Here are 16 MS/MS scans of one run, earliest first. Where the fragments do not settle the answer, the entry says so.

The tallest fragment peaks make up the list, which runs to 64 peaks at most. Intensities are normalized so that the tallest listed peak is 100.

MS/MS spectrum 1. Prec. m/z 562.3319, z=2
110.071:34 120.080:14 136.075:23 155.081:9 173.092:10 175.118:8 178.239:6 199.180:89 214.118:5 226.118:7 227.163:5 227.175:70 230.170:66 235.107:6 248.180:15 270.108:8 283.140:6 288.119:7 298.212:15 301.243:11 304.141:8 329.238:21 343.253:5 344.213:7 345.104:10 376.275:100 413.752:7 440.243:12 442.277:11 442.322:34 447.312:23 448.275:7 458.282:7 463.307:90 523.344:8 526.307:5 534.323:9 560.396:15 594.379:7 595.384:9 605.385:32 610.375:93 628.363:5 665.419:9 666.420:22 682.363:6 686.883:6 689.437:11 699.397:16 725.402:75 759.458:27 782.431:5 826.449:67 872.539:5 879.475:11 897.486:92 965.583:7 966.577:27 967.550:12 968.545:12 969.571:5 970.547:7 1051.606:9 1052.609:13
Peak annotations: y(1) +K[TMT6plex] 376.275; y(2) +S 463.307; y(3) +F 610.375; y(4) +D 725.402; y(5) +T 826.449; y(6) +A 897.486; b(2) +LL 227.175; b(3) +A 298.212; y(6)-H2O 879.475; y(6)-H2O 2+ 440.243; a(2) 199.180; int(AT-H2O) 155.081; int(AT) 173.092; int(FS) 235.107; int(ATD-H2O) 270.108; int(ATD) 288.119; F immonium 120.080; whole tag 230.170
Proposed peptide: LLATDFSK[TMT6plex]
Posterior probability: 99%
Also possible: nothing close
Formula: C49[13C]4H87N10[15N]O15
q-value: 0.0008
Protein match: Protein AMBP (AMBP, E1CJT2)
Taxon: Felis catus

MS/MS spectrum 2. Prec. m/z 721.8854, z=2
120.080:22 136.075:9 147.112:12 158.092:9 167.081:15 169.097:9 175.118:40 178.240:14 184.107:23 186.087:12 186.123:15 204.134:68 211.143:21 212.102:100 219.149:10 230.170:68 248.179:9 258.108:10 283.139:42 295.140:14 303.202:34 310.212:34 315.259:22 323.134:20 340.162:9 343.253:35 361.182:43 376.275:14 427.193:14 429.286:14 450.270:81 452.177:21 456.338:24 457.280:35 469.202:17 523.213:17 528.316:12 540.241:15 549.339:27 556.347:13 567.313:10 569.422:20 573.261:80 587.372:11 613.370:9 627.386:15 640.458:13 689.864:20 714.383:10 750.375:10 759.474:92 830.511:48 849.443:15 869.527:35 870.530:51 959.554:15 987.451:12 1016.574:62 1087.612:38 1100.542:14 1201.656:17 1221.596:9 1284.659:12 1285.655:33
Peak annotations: y(1) +R 175.118; y(3) +AD 361.182; y(5) +PD 573.261; b(1) +[TMT6plex]-I 343.253; b(2) +I 456.338; b(3) +L 569.422; b(4) +A 640.458; b(6) +ND 869.527; y(1)-NH3 158.092; a(1) 315.259; whole tag 230.170; b(6) isotope 870.530
Proposed peptide: [TMT6plex]-IILANDPDADR as its M+1 isotope
Posterior probability: 50%
Also possible: [TMT6plex]-IILAN[Deamidated]DPDADR (confidence 30%); anything else (confidence 20%)
Either deamidation, or the instrument picked a heavier isotope.
Protein match: Phosphoglucomutase 2 (PGM2, A0ABI7YVM4)
Taxon: Felis catus

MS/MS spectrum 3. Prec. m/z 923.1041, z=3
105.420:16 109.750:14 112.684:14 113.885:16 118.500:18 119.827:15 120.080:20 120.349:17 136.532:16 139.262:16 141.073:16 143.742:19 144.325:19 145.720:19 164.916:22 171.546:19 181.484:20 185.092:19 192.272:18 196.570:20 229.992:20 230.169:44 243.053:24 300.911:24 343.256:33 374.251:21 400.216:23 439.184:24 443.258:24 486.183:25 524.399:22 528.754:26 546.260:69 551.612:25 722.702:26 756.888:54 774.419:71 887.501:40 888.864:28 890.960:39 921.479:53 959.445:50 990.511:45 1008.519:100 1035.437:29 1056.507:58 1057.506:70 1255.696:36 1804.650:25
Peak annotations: y(5) 546.260; y(9) 959.445; y(10) +P 1056.507; y(10) 2+ 528.754; b(1) +[TMT6plex]-L 343.256; b(5) 774.419; b(6) +F 921.479; b(7) +S 1008.519; b(7)-H2O 990.511; F immonium 120.080; whole tag 230.169; y(10) isotope 1057.506
Proposed peptide: [TMT6plex]-LQSTDFSPSGSETGSPGLQN[Deamidated]GEGQR as its M+1 isotope
Posterior probability: 80%
Also possible: anything else (confidence 20%)

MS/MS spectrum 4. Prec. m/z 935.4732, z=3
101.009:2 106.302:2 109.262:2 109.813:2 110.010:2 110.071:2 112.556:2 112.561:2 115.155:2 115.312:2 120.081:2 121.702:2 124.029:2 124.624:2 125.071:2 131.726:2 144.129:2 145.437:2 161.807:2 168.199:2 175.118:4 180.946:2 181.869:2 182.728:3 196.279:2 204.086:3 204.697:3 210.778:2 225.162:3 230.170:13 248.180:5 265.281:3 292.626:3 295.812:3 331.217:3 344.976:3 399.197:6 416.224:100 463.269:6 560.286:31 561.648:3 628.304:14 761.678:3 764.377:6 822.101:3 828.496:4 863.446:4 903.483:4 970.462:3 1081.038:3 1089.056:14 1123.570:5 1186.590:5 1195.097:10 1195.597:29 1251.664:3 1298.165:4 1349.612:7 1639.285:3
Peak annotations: y(1) +R 175.118; y(4) +PGS 416.224; y(6) +PD 628.304; b(1) +[TMT6plex]-T 331.217; b(3) +NN[Deamidated] 560.286; b(5) +GF 764.377; b(6) +V 863.446; b(10) 1349.612; b(15) 2+ 1089.056; b(17) 2+ +PD 1195.097; y(4)-NH3 399.197; b(17)-NH3 2+ 1186.590; F immonium 120.081; whole tag 230.170
Proposed peptide: [TMT6plex]-TNN[Deamidated]GFVQNEDILEK[TMT6plex]DPDPGSR
Posterior probability: 85%
Also possible: [TMT6plex]-TN[Deamidated]NGFVQNEDILEK[TMT6plex]DPDPGSR (confidence 5%)
The doubt is over which residue is modified.
Formula: C114[13C]8H192N30[15N]2O43
Protein match: Glycosyl hydrolase family 13 catalytic domain-containing protein (SLC3A1, A0ABI7XXP2)
Taxon: Felis catus

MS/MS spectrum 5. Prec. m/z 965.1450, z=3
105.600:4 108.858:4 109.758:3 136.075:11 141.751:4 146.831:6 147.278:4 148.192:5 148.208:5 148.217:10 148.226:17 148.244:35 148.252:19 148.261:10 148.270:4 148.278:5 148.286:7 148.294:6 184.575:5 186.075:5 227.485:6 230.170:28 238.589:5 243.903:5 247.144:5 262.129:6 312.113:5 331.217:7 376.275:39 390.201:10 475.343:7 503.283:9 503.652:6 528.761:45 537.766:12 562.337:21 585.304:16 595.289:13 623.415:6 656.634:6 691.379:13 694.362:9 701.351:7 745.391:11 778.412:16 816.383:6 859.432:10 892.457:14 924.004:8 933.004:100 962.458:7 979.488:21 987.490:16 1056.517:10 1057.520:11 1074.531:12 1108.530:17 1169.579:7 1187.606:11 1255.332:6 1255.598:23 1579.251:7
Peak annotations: y(1) +K[TMT6plex] 376.275; y(3) +GE 562.337; y(4) +E 691.379; y(5) +S 778.412; y(6) +N 892.457; y(7) +S 979.488; y(8) +E 1108.530; y(9) +F 1255.598; b(1) +[TMT6plex]-T 331.217; b(5) 745.391; b(7) +GG 859.432; b(8) +Q 987.490; b(9) +S 1074.531; b(10) +L 1187.606; y(7)-NH3 962.458; b(9)-H2O 1056.517; Y immonium 136.075; whole tag 230.170; b(9)-H2O isotope 1057.520
Proposed peptide: [TMT6plex]-TPESTGGQSLSTYVFESNSEGEK[TMT6plex] as its M+1 isotope
Posterior probability: 99%
Also possible: nothing close
Formula: C118[13C]8H196N28[15N]2O47
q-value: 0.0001
Protein match: Adaptor protein, phosphotyrosine interacting with PH domain and leucine zipper 2 (APPL2, A0ABI7ZSX2)
Taxon: Felis catus

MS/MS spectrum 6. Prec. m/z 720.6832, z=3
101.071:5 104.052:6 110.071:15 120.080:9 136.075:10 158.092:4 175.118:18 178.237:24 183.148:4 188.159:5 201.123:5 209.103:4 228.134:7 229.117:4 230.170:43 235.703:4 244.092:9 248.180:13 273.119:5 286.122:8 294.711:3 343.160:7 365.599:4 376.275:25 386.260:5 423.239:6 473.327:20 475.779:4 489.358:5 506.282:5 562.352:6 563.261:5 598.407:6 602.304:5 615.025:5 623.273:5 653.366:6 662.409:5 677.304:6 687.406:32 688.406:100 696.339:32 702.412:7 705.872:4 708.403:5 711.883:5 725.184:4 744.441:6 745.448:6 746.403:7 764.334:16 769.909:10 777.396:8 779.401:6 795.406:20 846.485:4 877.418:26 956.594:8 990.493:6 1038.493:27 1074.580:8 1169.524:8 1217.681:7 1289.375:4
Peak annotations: y(1) +R 175.118; y(5) 563.261; y(6) +N 677.304; y(7) +S 764.334; y(8) +L 877.418; y(9) +I 990.493; b(4) 696.339; b(5) +V 795.406; b(7) +QD 1038.493; b(8) +M 1169.524; y(1)-NH3 158.092; y(2)-NH3 273.119; b(5)-H2O 777.396; int(VQD) 343.160; Q immonium 101.071; M immonium 104.052; Y immonium 136.075; whole tag 230.170
Proposed peptide: [TMT6plex]-YSSEVQDMILSNAMADR as its M+1 isotope
Posterior probability: 99%
Also possible: nothing close
Formula: C87[13C]4H148N23[15N]O32S2
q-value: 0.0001
Protein match: TOG domain-containing protein (GCN1, A0ABI7ZU50)
Taxon: Felis catus

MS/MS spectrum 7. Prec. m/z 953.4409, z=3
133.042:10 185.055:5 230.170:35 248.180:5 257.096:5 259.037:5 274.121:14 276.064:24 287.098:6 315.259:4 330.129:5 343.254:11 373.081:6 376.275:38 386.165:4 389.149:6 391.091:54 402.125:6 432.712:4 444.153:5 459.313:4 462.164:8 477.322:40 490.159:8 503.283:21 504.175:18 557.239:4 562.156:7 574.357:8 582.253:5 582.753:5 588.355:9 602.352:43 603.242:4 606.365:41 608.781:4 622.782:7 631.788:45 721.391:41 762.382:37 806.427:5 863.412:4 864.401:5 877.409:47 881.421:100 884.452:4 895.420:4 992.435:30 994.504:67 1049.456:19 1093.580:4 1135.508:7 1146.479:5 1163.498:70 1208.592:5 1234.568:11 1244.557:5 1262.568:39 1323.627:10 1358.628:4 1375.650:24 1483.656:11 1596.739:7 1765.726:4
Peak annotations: y(1) +K[TMT6plex] 376.275; y(2) +T 477.322; y(3) +E 606.365; y(4) +D 721.391; y(5) +C[Carbamidomethyl] 881.421; y(6) +I 994.504; y(7) +V 1093.580; y(8) +D 1208.592; y(9) +D 1323.627; y(10) +C[Carbamidomethyl] 1483.656; y(11) +L 1596.739; b(1) +[TMT6plex]-I 343.254; b(2) +C[Carbamidomethyl] 503.283; b(3) +V 602.352; b(4) +C[Carbamidomethyl] 762.382; b(5) +D 877.409; b(6) +N[Deamidated] 992.435; b(7) +G 1049.456; b(8) +N 1163.498; b(9) +V 1262.568; b(10) +L 1375.650; b(13) +C[Carbamidomethyl]DD 1765.726; y(2)-H2O 459.313; y(3)-H2O 588.355; y(5)-H2O 863.412; y(5)-NH3 864.401; b(8)-NH3 1146.479; b(9)-H2O 1244.557; b(10)-NH3 1358.628; a(1) 315.259; a(3) 574.357; a(8) 1135.508; a(9) 1234.568; int(LC[Carbamidomethyl]) 274.121; int(C[Carbamidomethyl]D) 276.064; int(N[Deamidated]GN) 287.098; int(DDV) 330.129; int(N[Deamidated]GNV) 386.165; int(LC[Carbamidomethyl]D) 389.149; int(C[Carbamidomethyl]DN[Deamidated]) 391.091; int(DN[Deamidated]GN) 402.125; int(VC[Carbamidomethyl]DN[Deamidated]) 490.159; int(LC[Carbamidomethyl]DD) 504.175; C(cam) immonium 133.042; whole tag 230.170
Proposed peptide: [TMT6plex]-IC[Carbamidomethyl]VC[Carbamidomethyl]DN[Deamidated]GNVLC[Carbamidomethyl]DDVIC[Carbamidomethyl]DETK[TMT6plex]
Posterior probability: 99%
Also possible: nothing close
Formula: C110[13C]8H194N28[15N]2O43S4
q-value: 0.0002
Protein match: Collagen type I alpha 1 chain (COL1A1, A0ABI7YWL3)
Taxon: Felis catus

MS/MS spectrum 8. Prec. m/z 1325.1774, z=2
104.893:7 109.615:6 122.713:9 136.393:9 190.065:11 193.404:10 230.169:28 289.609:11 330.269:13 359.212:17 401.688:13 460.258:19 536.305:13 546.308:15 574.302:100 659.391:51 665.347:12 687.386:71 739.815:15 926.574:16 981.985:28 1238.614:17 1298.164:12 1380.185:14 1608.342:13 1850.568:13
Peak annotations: y(2) +C[Carbamidomethyl]K[TMT6plex] 536.305; y(3) +E 665.347; b(1) +[TMT6plex]-E 359.212; b(2) +T 460.258; b(3) +N 574.302; b(4) +I 687.386; a(3) 546.308; a(4) 659.391; whole tag 230.169
Proposed peptide: [TMT6plex]-ETNIPPGTMAAVGLSWEEC[Carbamidomethyl]K[TMT6plex] as its M+1 isotope
Posterior probability: 90%
Also possible: nothing close
Formula: C110[13C]8H188N26[15N]2O36S2
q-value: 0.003
Protein match: Fatty acid synthase (FASN, A0ABI7YDG3)
Taxon: Felis catus

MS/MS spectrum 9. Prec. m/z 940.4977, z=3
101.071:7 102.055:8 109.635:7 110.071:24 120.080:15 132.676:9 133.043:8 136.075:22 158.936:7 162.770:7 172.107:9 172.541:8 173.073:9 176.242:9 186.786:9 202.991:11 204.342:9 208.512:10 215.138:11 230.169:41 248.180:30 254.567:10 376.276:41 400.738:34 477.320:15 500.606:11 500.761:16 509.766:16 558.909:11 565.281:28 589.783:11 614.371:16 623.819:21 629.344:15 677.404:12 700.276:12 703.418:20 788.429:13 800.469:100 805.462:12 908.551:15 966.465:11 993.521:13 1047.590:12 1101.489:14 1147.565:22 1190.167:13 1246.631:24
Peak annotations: y(1) +K[TMT6plex] 376.276; y(2) +T 477.320; y(4) +PE 703.418; y(5) +P 800.469; y(5) 2+ 400.738; b(4) 614.371; b(6) +SS 788.429; b(9) +ETE 1147.565; b(10) +V 1246.631; E immonium 102.055; whole tag 230.169
Proposed peptide: [TMT6plex]-EAALSSETEVALTGDMALPPETK[TMT6plex] as its M+1 isotope
Posterior probability: 90%
Also possible: nothing close
Formula: C116[13C]8H206N26[15N]2O43S
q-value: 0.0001
Protein match: Microtubule-associated protein (MAP4, A0ABI8AQJ9)
Taxon: Felis catus

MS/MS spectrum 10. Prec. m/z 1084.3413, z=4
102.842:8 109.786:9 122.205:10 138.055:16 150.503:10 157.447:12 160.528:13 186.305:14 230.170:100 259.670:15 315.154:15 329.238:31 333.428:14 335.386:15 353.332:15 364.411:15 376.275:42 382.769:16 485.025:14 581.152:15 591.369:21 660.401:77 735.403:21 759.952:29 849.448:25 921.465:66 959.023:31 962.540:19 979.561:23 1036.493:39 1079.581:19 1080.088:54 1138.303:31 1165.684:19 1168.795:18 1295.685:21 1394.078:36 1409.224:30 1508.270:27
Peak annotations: y(1) +K[TMT6plex] 376.275; y(4) +C[Carbamidomethyl]AQ 735.403; y(6) +GE 921.465; y(7) +N[Deamidated] 1036.493; y(18) 2+ 1295.685; b(1) +[TMT6plex]-V 329.238; b(3) +YV 591.369; b(5) +EE 849.448; b(6) +L 962.540; b(7) 2+ +K[TMT6plex] 660.401; b(15) 2+ 1079.581; b(23) 3+ 1138.303; y(14)-NH3 2+ 1080.088; whole tag 230.170
Proposed peptide: [TMT6plex]-VYVEELK[TMT6plex]PTPEGDLEILLQK[TMT6plex]WEN[Deamidated]GEC[Carbamidomethyl]AQK[TMT6plex] as its M+1 isotope
Posterior probability: 90%
Also possible: nothing close
Formula: C184[13C]16H318N40[15N]4O59S
Protein match: Beta-lactoglobulin (LGB, P02754)
Taxon: Bos taurus

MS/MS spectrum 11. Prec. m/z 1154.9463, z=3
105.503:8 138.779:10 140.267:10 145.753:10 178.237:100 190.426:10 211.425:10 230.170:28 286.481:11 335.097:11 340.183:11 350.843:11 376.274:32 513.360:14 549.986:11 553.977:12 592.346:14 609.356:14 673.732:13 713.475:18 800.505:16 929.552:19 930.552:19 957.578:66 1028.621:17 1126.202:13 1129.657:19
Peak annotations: y(1) +K[TMT6plex] 376.274; y(6) 957.578; b(3) +[TMT6plex]-GII 513.360; b(5) +TV 713.475; b(6) +S 800.505; b(7) +E 929.552; b(8) +V 1028.621; b(9) +T 1129.657; int(PEL) 340.183; whole tag 230.170; b(7) isotope 930.552
Proposed peptide: [TMT6plex]-GIITVSEVTASVSSPSEEDASEVPELLEK[TMT6plex] as its M+2 isotope
Posterior probability: 90%
Also possible: nothing close
Formula: C144[13C]8H252N32[15N]2O56
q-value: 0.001
Protein match: LPS responsive beige-like anchor protein (LRBA, A0ABI7YHW0)
Taxon: Felis catus

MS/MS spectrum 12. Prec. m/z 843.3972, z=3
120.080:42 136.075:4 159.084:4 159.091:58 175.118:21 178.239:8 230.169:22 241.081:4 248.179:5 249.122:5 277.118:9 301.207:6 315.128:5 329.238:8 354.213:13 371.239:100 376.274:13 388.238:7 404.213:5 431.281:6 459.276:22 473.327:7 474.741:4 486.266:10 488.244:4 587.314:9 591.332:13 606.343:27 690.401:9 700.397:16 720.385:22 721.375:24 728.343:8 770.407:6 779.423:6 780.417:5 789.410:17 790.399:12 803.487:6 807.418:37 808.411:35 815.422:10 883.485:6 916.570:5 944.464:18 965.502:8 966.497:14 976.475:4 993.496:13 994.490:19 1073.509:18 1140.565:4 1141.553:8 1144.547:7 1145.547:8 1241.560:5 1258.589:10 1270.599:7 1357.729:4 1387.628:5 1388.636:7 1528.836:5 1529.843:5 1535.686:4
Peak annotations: none made
Proposed peptide: none found

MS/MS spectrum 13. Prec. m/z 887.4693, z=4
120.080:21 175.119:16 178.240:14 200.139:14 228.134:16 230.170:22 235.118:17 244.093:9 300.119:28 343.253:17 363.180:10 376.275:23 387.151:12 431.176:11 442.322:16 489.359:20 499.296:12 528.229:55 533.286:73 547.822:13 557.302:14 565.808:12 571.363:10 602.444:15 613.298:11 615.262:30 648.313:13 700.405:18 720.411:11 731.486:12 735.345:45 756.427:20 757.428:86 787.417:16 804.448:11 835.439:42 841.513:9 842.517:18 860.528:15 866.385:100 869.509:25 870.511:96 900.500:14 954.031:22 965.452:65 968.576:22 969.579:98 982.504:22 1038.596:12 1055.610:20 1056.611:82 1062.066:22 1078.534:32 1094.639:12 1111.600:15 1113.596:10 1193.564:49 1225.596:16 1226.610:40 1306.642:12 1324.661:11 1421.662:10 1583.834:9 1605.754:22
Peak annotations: y(1) +K[TMT6plex] 376.275; y(2) +L 489.359; y(3) +I 602.444; y(4) +E 731.486; y(5) +E 860.528; y(6) 2+ +H 499.296; y(7) +P 1094.639; y(7) 2+ 547.822; y(11) 2+ 804.448; y(13) 2+ +WI 954.031; y(15) 2+ +TD 1062.066; y(16) 2+ +V 1111.600; b(1) +[TMT6plex]-I 343.253; b(4) +TFE 720.411; b(5) +D 835.439; b(6) +F 982.504; b(8) +NE 1225.596; b(9) +V 1324.661; b(18) 2+ 1226.610; y(5)-H2O 842.517; b(7)-H2O 1078.534; b(9)-H2O 1306.642; F immonium 120.080; whole tag 230.170
Proposed peptide: [TMT6plex]-ITFEDFNEVVTDWILERDPHEEILK[TMT6plex] as its M+1 isotope
Posterior probability: 99%
Also possible: nothing close
Formula: C157[13C]8H251N35[15N]2O49
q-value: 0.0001
Protein match: EF-hand domain-containing protein (CETN3, A0ABI7XUU5)
Taxon: Felis catus

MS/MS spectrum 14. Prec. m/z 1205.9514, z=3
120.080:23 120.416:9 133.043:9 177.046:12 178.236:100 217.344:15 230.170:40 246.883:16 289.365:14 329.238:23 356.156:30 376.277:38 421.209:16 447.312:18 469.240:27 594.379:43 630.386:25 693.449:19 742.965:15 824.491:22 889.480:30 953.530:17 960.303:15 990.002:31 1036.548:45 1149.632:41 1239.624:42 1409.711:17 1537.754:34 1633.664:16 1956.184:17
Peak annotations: y(1) +K[TMT6plex] 376.277; y(2) +A 447.312; y(3) +F 594.379; y(4) +V 693.449; y(5) +M 824.491; y(6) +E 953.530; y(9) +GND 1239.624; y(11) +GI 1409.711; y(17) 2+ 990.002; b(1) +[TMT6plex]-V 329.238; b(4) +PGF 630.386; b(6) +VC[Carbamidomethyl] 889.480; b(7) +F 1036.548; b(8) +I 1149.632; b(12) 1537.754; int(PGSN) 356.156; int(PGSNI) 469.240; F immonium 120.080; C(cam) immonium 133.043; whole tag 230.170
Proposed peptide: [TMT6plex]-VPGFVC[Carbamidomethyl]FISADDVPGSNITGIGNDEMVFAK[TMT6plex] as its M+1 isotope
Posterior probability: 99%
Also possible: nothing close
Formula: C156[13C]8H254N36[15N]2O49S2
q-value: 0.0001
Protein match: Xanthine dehydrogenase/oxidase (XDH, Q9MYW6)
Taxon: Felis catus

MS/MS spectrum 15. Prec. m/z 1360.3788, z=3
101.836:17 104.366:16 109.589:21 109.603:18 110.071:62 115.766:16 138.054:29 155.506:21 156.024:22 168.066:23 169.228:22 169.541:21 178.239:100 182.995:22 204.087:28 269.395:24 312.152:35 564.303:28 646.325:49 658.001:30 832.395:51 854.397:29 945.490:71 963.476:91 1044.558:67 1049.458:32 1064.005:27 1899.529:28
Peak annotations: b(4) 646.325; b(6) +WL 945.490; b(7) +V 1044.558; b(15) 2+ 963.476; H immonium 110.071
Proposed peptide: [TMT6plex]-TGEEWLVTVQDTEAHVPDVYEEVLGVVPITTLGPR as its M+1 isotope
Posterior probability: 60%
Also possible: anything else (confidence 40%)

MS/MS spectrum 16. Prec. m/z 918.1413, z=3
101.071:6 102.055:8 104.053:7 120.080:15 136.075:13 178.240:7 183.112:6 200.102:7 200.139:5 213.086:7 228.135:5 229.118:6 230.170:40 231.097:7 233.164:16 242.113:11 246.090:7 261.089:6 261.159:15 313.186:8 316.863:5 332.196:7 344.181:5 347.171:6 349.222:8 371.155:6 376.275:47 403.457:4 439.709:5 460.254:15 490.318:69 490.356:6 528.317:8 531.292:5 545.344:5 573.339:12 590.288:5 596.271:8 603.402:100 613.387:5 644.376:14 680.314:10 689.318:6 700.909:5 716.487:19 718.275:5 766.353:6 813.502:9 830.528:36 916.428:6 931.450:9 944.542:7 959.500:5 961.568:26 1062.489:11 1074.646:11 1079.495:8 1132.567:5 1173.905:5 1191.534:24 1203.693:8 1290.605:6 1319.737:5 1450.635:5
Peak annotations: y(1) +K[TMT6plex] 376.275; y(2) +N 490.318; y(3) +L 603.402; y(4) +I 716.487; y(5) +N 830.528; y(6) +M 961.568; y(7) +L 1074.646; y(8) +E 1203.693; b(2) +LF 261.159; b(3) +A 332.196; b(4) +Q 460.254; b(5) +L 573.339; b(6) +A 644.376; b(9) +GDD 931.450; b(10) +M 1062.489; b(11) +E 1191.534; b(12) +V 1290.605; y(5)-NH3 813.502; y(6)-NH3 944.542; a(2) 233.164; a(5) 545.344; int(AQ) 200.102; int(NI-CO) 200.139; int(TE-H2O) 213.086; int(NI) 228.135; int(EV) 229.118; int(TE) 231.097; int(MN) 246.090; int(ME) 261.089; int(AQL) 313.186; int(TEL) 344.181; int(FAQ) 347.171; Q immonium 101.071; E immonium 102.055; M immonium 104.053; F immonium 120.080; whole tag 230.170
Proposed peptide: LFAQLAGDDMEVSATELMNILNK[TMT6plex]
Posterior probability: 99%
Also possible: nothing close
Formula: C117[13C]4H199N28[15N]O39S2
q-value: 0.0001
Protein match: EF-hand domain-containing protein (PCYOX1, A0ABI7ZTT2)
Taxon: Felis catus

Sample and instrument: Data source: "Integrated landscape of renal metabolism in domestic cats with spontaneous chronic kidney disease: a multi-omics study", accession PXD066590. Organism(s): Felis catus. The sample: material: kidney cortex. Digestion of the proteins employed trypsin. Note that the instrument was Orbitrap Fusion Lumos.